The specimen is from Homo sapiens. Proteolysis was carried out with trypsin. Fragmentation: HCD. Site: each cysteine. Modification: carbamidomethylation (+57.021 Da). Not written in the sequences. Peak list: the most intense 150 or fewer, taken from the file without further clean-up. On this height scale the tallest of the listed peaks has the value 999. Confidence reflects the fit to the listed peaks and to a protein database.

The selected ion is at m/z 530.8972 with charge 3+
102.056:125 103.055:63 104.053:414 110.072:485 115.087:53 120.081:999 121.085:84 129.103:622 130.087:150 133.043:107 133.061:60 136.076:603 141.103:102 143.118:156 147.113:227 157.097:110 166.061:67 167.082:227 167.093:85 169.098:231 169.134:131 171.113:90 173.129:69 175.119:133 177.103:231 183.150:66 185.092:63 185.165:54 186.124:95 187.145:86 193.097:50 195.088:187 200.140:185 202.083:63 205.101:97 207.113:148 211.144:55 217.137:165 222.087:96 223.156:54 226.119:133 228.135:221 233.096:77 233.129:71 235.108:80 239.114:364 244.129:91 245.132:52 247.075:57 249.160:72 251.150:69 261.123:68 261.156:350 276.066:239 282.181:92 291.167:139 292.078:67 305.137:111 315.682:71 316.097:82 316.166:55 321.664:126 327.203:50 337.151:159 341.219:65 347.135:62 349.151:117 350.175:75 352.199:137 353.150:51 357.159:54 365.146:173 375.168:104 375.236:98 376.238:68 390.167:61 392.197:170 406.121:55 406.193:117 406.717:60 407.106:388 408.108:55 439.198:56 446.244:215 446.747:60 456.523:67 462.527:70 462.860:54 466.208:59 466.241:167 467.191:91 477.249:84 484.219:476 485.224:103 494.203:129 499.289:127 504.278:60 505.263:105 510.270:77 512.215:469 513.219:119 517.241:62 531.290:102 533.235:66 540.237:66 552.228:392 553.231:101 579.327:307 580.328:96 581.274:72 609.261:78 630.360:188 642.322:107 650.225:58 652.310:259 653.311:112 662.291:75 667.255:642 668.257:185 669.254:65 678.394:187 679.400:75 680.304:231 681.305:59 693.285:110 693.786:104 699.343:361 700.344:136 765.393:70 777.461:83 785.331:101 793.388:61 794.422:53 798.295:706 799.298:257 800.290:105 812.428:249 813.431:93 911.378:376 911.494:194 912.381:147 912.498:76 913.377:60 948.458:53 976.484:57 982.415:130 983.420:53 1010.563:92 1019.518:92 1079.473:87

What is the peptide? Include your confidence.
1. FSGGYPALMDCMNK (prob. 99%)

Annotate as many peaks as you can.
104.053: immonium M, 120.081: immonium F, 121.085: immonium F isotope, 129.103: y1-H2O+, 130.087: y1-NH3+, 133.043: immonium C(cam), 136.076: immonium Y, 147.113: y1+, 202.083: int(SGG), 207.113: a2+, 235.108: b2+, 244.129: y2-NH3+, 261.156: y2+, 282.181: int(PAL), 349.151: b4+, 365.146: int(SGGY), 375.168: y3-NH3+, 392.197: y3+, 406.121: int(CMN), 407.106: int(MDC), 408.108: int(MDC) isotope, 484.219: a5+, 485.224: a5+ isotope, 494.203: b5-H2O+, 512.215: b5+, 513.219: b5+ isotope, 540.237: y9++, 552.228: y4+, 553.231: y4+ isotope, 581.274: a6+, 609.261: b6+, 650.225: y5-NH3+, 652.310: a7+, 653.311: a7+ isotope, 662.291: b7-H2O+, 667.255: y5+, 668.257: y5+ isotope, 669.254: y5+ 2nd isotope, 680.304: b7+, 681.305: b7+ isotope, 765.393: a8+, 793.388: b8+, 798.295: y6+, 799.298: y6+ isotope, 911.378: y7+, 912.381: y7+ isotope, 913.377: y7+ 2nd isotope, 982.415: y8+, 983.420: y8+ isotope, 1079.473: y9+

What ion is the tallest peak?
The peak at m/z 120.081 is the ion immonium F, which here means the immonium ion of phenylalanine.